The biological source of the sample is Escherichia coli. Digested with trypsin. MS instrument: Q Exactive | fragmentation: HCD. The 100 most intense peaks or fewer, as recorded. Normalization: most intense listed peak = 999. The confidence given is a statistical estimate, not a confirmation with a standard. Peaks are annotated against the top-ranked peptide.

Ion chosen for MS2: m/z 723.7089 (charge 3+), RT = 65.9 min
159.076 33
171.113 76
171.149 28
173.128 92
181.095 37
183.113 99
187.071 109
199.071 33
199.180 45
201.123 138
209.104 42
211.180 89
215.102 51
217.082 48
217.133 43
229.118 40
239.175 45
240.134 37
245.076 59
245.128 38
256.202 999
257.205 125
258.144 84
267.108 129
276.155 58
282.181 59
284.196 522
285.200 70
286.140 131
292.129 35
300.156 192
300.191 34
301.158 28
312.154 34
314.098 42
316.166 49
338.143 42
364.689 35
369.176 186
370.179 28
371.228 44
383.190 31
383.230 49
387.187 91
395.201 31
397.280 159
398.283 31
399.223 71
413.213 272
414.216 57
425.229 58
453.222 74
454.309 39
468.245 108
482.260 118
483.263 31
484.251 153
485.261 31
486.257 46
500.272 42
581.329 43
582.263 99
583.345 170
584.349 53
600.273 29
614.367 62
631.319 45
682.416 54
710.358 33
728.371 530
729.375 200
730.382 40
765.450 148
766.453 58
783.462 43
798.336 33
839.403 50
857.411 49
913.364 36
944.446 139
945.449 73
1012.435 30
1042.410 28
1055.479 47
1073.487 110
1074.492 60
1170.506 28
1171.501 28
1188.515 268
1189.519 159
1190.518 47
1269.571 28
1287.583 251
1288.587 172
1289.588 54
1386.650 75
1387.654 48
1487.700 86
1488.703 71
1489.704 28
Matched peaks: 276.155 (y_2 +EK), 413.213 (y_3 +H), 484.251 (y_4 +A), 631.319 (y_5 +F), 316.166 (y_5^2), 728.371 (y_6 +P), 364.689 (y_6^2), 857.411 (y_7 +E), 944.446 (y_8 +S), 1073.487 (y_9 +E), 1188.515 (y_10 +D), 1287.583 (y_11 +V), 1386.650 (y_12 +V), 1487.700 (y_13 +T), 171.113 (b_1 +[Carbamidomethyl]-I), 284.196 (b_2 +L), 397.280 (b_3 +I), 583.345 (b_5 +GE), 682.416 (b_6 +V), 783.462 (b_7 +T), 258.144 (y_2-H2O), 395.201 (y_3-H2O), 710.358 (y_6-H2O), 839.403 (y_7-H2O), 1055.479 (y_9-H2O), 1170.506 (y_10-H2O), 1269.571 (y_11-H2O), 765.450 (b_7-H2O), 256.202 (a_2), 159.076 (internal GE-CO), 173.128 (internal VT-CO), 183.113 (internal VT-H2O), 187.071 (internal GE), 199.071 (internal ES-H2O), 201.123 (internal VT), 209.104 (internal AH), 215.102 (internal VD), 217.082 (internal ES), 217.133 (internal PF-CO), 229.118 (internal EV), 245.076 (internal DE), 245.128 (internal PF), 267.108 (internal HE), 282.181 (internal VTV-H2O), 286.140 (internal GEV), 300.156 (internal IGE), 300.191 (internal VTV), 338.143 (internal AHE), 387.187 (internal GEVT), 399.223 (internal IGEV), 453.222 (internal PFAH), 582.263 (internal PFAHE), 257.205 (a_2 M+1), 285.200 (b_2 M+1), 301.158 (internal IGE M+1), 398.283 (b_3 M+1), 414.216 (y_3 M+1), 584.349 (b_5 M+1), 729.375 (y_6 M+1), 730.382 (y_6 M+2), 766.453 (b_7-H2O M+1), 945.449 (y_8 M+1), 1074.492 (y_9 M+1), 1171.501 (y_10-H2O M+1), 1189.519 (y_10 M+1), 1190.518 (y_10 M+2), 1288.587 (y_11 M+1), 1289.588 (y_11 M+2), 1387.654 (y_12 M+1), 1488.703 (y_13 M+1), 1489.704 (y_13 M+2)
ID: [Carbamidomethyl]-ILIGEVTVVDESEPFAHEK
Match probability: 90%
Formula: C97H153N23O33
Theoretical neutral mass: 2168.1001 Da
Matched intensity: 84%
Bond coverage: 16 of 18
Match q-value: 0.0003
From protein: Bifunctional aldehyde-alcohol dehydrogenase AdhE (adhE, P0A9Q8)
Species: Escherichia coli
Residues the ladder does not order: G4-E5, E18-K19